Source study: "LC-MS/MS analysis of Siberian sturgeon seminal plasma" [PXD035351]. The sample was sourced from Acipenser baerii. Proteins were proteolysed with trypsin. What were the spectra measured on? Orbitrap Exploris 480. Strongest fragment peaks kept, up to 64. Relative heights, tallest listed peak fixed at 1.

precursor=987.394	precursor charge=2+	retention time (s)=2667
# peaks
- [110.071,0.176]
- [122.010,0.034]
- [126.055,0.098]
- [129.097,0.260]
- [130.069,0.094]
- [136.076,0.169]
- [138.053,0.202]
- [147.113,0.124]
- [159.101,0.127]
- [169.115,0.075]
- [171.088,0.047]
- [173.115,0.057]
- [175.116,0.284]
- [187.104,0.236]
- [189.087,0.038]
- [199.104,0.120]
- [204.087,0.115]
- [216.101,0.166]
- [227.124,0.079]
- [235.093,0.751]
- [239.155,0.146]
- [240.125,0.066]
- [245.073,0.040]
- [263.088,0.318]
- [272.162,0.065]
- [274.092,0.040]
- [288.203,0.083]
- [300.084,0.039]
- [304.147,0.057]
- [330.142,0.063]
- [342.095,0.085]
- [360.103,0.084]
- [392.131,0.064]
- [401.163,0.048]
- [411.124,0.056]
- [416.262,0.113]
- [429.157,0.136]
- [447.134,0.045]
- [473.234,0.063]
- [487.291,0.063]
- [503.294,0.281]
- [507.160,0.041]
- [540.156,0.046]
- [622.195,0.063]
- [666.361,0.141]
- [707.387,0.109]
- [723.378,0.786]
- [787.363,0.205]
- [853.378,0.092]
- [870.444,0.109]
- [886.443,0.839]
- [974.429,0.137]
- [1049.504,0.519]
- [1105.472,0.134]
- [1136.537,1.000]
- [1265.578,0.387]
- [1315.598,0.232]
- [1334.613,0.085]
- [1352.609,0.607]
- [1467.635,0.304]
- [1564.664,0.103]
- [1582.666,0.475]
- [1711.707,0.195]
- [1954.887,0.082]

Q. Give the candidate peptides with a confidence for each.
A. {"C[Methylthio]LEN[Deamidated]DSESYYGYSGALR": "secure"}

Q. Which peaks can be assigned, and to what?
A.
122.010,a1
136.076,imm(Y)
235.093,a2
263.088,b2
288.203,y2
342.095,internal EN[Deamidated]D-H2O
360.103,internal EN[Deamidated]D
392.131,b3
416.262,y4
447.134,internal EN[Deamidated]DS
503.294,y5
507.160,b4
666.361,y6
723.378,y7
886.443,y8
1049.504,y9
1136.537,y10
1265.578,y11
1334.613,y12-H2O
1352.609,y12
1467.635,y13
1564.664,y14-H2O
1582.666,y14
1711.707,y15

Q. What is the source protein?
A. Transferrin-like domain-containing protein (EOD39_6957, A0A444U8B4, Acipenser ruthenus), residues 522 to 538 (shared; other genes: 1).

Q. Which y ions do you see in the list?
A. y2, y4, y5, y6, y7, y8, y9, y10, y11, y12, y13, y14 and y15.

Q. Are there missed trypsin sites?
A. No missed sites.

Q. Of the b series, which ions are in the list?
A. b2, b3 and b4.